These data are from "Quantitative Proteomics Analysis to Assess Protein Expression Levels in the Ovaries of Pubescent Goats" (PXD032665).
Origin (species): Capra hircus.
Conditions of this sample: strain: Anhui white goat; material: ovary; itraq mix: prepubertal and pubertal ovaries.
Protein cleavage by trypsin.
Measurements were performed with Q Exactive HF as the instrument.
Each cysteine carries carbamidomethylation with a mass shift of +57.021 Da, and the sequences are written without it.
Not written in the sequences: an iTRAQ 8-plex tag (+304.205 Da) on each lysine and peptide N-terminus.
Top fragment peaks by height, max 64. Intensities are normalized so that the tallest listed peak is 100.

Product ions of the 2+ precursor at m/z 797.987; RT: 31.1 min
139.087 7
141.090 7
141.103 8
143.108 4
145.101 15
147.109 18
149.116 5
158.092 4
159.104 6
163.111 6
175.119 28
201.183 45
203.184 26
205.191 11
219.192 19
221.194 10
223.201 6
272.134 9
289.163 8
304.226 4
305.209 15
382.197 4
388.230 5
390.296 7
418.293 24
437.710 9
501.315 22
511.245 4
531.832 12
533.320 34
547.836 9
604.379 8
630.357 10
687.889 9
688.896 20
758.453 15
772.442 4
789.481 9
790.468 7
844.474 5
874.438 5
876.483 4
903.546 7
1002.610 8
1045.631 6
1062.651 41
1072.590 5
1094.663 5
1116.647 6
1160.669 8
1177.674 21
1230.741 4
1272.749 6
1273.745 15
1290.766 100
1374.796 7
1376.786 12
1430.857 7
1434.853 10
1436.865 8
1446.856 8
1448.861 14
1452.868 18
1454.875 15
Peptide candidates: {"IDKELVNR": "99%"}
Monoisotopic mass: 1593.9664 Da | Cleavages seen: 7 of 7 | Order not shown by the fragments: none
Labelled peaks:
175.119 → y1
289.163 → y2
388.230 → y3
501.315 → y4
630.357 → y5
1062.651 → y6
531.832 → y6^2
1177.674 → y7
418.293 → b1
533.320 → b2
1094.663 → b4
547.836 → b4^2
604.379 → b5^2
158.092 → y1-NH3
272.134 → y2-NH3
1045.631 → y6-NH3
1160.669 → y7-NH3
390.296 → a1
789.481 → precursor-NH3^2